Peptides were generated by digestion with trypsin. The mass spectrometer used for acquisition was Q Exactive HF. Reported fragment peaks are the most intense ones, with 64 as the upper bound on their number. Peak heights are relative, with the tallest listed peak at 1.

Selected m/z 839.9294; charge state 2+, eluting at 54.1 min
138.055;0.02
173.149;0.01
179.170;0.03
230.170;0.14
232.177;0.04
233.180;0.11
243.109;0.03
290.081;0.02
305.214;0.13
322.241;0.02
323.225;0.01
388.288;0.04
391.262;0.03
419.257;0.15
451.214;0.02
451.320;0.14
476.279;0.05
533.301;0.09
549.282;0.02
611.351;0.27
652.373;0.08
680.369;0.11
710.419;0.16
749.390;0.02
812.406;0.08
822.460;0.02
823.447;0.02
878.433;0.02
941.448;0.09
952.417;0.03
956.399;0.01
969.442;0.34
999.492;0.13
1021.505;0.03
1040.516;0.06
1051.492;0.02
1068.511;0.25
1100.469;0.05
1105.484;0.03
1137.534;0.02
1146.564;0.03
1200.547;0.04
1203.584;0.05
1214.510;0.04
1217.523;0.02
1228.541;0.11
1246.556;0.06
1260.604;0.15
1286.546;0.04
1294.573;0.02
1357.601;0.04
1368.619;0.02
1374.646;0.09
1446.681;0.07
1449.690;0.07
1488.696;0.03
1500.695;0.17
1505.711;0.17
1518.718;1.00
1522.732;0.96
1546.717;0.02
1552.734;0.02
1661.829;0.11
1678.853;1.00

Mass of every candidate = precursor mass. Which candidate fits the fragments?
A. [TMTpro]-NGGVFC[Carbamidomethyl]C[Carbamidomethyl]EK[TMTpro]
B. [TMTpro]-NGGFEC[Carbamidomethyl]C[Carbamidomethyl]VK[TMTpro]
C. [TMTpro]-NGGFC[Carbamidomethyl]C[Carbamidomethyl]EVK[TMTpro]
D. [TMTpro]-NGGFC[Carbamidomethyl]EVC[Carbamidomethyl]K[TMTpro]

[TMTpro]-NGGFC[Carbamidomethyl]EVC[Carbamidomethyl]K[TMTpro] (D).

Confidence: 99%
Fragment matches:
  1678.85 parent
  969.44 b(6)
  611.35 y(2)
  1068.51 b(7)
  710.42 y(3)
  1260.60 y(8)
  419.26 b(1)
  451.32 y(1)
  305.21 cleaved tag
  999.49 y(5)
  680.37 b(4)
  1228.54 b(8)
  533.30 b(3)
  941.45 a(6)
  652.37 a(4)
  1040.52 a(7)
  1203.58 y(7)
  476.28 b(2)
  1200.55 a(8)
  1146.56 y(6)
  391.26 a(1)
  952.42 b(6)-NH3
  1051.49 b(7)-NH3